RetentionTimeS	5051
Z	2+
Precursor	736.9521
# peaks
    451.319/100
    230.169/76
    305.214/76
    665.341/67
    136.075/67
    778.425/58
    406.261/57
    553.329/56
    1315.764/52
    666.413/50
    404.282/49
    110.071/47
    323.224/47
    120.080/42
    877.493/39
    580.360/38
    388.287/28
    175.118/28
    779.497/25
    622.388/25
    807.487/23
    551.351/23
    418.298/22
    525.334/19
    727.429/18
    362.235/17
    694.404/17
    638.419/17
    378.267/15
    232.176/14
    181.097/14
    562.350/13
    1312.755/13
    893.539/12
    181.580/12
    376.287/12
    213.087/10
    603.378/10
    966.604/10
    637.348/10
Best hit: [TMTpro]-TFILNEK[TMTpro] (prob. 0.99)
PTMs: a TMTpro tag on the N-terminus and a TMTpro tag on K7
Elemental formula: C56[13C]14H115N11[15N]4O18
Matched intensity: 42%
Bond coverage: 6 of 6
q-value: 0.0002
Species: Mus musculus
Residues whose order the peaks leave open: none
Peaks accounted for:
- 120.080: immonium F
- 305.214: cleaved tag
- 378.267: a1
- 406.261: b1
- 451.319: y1
- 525.334: a2
- 553.329: b2
- 562.350: y2-18
- 580.360: y2
- 638.419: a3
- 666.413: b3
- 694.404: y3
- 779.497: b4
- 807.487: y4
- 893.539: b5
Likely also present: [TMTpro]-SSGEIVYC[Carbamidomethyl]GQVFEK[TMTpro] (3+), giving b4 665.341, y3 727.429, b5 778.425, b6 877.493

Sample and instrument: Sample source (organism): Mus musculus. The sample: material: chondrocytes; extract: total protein (unenriched); fraction: 03. Protease for the digest: trypsin. The measurements were made on Orbitrap Fusion Lumos.